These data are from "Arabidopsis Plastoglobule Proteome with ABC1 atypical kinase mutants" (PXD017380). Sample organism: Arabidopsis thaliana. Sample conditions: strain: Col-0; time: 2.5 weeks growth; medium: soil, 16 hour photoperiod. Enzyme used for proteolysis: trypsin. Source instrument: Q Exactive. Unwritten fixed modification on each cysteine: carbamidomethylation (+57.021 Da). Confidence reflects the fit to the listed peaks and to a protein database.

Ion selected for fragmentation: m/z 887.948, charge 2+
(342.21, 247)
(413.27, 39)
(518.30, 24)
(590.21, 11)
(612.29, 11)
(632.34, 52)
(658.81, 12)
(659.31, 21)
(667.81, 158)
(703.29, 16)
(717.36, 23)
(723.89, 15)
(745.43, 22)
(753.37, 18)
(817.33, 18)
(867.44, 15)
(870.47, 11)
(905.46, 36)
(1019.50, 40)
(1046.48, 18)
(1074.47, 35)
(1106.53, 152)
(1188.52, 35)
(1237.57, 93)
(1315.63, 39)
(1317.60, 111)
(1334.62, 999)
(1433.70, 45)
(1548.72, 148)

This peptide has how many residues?
Residue count: 16.

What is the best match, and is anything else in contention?
LIDVPMSNCINSGINK
Match probability: 0.99

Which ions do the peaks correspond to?
y5: 518.30
y6: 632.34
y7: 745.43
y8: 905.46
y9: 1019.50
y10: 1106.53
y11: 1237.57
y12: 1334.62
y12(2+): 667.81
y13: 1433.70
y13(2+): 717.36
y14: 1548.72
b3: 342.21
y12-NH3: 1317.60
y12-H2O(2+): 658.81
y12-NH3(2+): 659.31
internal-PMSNC: 590.21
internal-PMSNCI: 703.29